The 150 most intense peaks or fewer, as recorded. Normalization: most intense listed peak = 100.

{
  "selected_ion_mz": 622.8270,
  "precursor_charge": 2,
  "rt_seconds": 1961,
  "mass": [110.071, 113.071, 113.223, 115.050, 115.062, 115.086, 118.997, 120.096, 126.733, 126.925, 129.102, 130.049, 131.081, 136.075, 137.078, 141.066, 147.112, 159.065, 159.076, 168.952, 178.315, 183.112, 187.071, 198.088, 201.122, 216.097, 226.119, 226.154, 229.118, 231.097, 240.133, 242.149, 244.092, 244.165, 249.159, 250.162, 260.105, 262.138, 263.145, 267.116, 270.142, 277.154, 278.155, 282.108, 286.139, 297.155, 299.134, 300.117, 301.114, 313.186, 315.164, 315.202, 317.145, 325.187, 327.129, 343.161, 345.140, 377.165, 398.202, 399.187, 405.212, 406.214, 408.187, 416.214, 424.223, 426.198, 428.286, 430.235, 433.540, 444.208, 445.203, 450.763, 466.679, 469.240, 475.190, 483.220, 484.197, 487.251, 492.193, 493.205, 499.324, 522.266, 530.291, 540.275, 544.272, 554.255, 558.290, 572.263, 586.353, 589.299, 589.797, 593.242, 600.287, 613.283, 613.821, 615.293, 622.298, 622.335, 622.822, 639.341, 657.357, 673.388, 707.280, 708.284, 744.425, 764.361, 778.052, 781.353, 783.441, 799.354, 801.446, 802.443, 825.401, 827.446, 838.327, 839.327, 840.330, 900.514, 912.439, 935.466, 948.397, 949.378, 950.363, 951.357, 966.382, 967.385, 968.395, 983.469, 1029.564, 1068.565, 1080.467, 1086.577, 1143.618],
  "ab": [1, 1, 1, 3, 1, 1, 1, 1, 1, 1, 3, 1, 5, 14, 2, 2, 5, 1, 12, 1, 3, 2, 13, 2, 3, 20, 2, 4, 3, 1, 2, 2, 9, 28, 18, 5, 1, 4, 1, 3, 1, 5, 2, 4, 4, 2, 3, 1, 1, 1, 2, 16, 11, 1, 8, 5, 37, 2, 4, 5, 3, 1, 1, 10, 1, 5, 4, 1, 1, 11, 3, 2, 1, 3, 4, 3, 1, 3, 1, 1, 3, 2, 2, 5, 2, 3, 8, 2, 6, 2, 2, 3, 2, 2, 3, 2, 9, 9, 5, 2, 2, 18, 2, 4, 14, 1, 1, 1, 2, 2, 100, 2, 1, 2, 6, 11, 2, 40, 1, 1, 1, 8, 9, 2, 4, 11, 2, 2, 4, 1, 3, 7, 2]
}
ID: TGGEVGASSALAPK, 0.99
Chemical formula: C52H89N15O20
Mass error: -1.1 ppm
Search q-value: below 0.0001
Observed mass: 1243.639 Da
Cleavage: one end was not made by the enzyme
Assignments: y1 (147.112) | y2 (244.165) | y3 (315.202) | y4 (428.286) | y5 (499.324) | y6 (586.353) | y7 (673.388) | y8 (744.425) | y9 (801.446) | y10 (900.514) | y10++ (450.763) | y11 (1029.564) | y12 (1086.577) | b2 (159.076) | b3 (216.097) | b4 (345.140) | b5 (444.208) | b7 (572.263) | y1-H2O (129.102) | y2-H2O (226.154) | y9-H2O (783.441) | y12-H2O (1068.565) | b2-H2O (141.066) | b3-H2O (198.088) | b4-H2O (327.129) | b5-H2O (426.198) | b6-H2O (483.220) | b7-H2O (554.255) | b10-H2O (799.354) | b11-H2O (912.439) | b12-H2O (983.469) | a2 (131.081) | a4 (317.145) | a5 (416.214) | a7 (544.272) | prec-H2O++ (613.821) | prec++ (622.822) | GG internal (115.050) | GE internal (187.071) | EV-CO internal (201.122) | EV internal (229.118) | GGE internal (244.092) | GEV internal (286.139) | VGAS internal (315.164) | GGEV internal (343.161) | y9 isotope (802.443)

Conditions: The study covers Yarrowia lipolytica and Rhodotorula toruloides. The sample: strain: IFO0880; material: cells; method: label-free data-dependent acquisition, Orbitrap Fusion Lumos. Protein digestion was performed with trypsin. The experiment used HCD for fragmentation.